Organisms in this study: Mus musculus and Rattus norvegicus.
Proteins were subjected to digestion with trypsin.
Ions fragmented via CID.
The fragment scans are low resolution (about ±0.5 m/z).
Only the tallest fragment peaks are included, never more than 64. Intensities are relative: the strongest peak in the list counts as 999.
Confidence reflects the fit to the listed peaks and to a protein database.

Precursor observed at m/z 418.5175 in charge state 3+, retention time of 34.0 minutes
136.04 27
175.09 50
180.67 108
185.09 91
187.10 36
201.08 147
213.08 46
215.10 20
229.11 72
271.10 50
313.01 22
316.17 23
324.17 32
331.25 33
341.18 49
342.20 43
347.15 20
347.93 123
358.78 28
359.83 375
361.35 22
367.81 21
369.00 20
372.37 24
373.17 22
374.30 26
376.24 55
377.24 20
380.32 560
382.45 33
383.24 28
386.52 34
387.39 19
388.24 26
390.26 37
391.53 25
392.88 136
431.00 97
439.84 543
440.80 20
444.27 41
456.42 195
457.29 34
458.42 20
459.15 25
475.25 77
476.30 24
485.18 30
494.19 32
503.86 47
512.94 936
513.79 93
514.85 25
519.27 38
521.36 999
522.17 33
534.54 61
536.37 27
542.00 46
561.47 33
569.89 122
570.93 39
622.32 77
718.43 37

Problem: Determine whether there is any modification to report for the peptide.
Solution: Yes, the peptide carries carbamidomethylation on C4.

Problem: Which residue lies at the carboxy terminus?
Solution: Arginine, symbol R.

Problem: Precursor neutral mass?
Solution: That works out to 1252.531 Da: (m/z − 1.00728) × 3.

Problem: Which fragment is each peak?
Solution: y1 +R (175.09), y3++ +GK (180.67), y4 +D (475.25), y5++ +W (331.25), y6 +G (718.43), y6++ (359.83), y7++ +C(+57.02) (439.84), y8++ +Y (521.36), y8+++ (347.93), y9++ +P (569.89), y9+++ (380.32), b2 +DP (213.08), a2 (185.09), y7-H2O++ or y7-NH3++ (431.00), immonium Y (136.04)

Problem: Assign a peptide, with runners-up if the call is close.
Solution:
#1 DPYC(+57.02)GWDGKR, almost certain

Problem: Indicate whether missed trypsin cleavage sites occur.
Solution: No cut occurred after K9, so the count is 1.